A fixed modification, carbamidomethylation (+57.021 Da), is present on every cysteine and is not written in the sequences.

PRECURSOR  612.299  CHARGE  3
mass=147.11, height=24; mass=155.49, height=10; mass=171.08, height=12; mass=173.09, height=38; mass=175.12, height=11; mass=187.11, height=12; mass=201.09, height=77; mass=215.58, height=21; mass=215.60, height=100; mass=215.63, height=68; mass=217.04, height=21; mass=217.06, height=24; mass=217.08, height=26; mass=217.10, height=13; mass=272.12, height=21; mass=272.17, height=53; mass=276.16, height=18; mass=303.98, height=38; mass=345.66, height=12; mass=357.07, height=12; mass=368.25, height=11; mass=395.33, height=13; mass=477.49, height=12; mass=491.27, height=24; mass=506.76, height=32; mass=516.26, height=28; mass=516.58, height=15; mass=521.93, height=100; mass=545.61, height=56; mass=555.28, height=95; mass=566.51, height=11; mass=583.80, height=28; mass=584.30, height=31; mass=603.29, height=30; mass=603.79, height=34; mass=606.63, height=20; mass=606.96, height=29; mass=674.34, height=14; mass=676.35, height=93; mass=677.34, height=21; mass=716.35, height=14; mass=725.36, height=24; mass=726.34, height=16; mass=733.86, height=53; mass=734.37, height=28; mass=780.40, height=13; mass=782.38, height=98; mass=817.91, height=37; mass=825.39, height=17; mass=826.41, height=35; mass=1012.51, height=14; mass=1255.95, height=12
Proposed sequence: AEAPDGQGQGPQAAREPR (prob. 0.90)
Calculated monoisotopic mass: 1833.8718 Da; Bonds covered: 8 of 17; Observed mass: 1833.875 Da; Residues the ladder does not order: A1-E2, G6-Q7, G8-Q9, G10-E16
Assigned peaks:
mz,ion
173.09,a2
175.12,y1
201.09,b2
272.12,b3
272.17,y2
491.27,y9^2+
521.93,y15^3+
545.61,y16^3+
583.80,y11^2+
584.30,y11^2+ isotope
606.63,p-NH3^3+
606.96,p-NH3^3+ isotope
676.35,y13^2+
725.36,y14-NH3^2+
733.86,y14^2+
782.38,y15^2+
817.91,y16^2+

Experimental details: The sample was obtained from Bos taurus. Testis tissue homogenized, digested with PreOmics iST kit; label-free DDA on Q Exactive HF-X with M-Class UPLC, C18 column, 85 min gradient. Sample conditions: material: testes parenchyma. The proteins underwent trypsin digestion. Ions fragmented via HCD.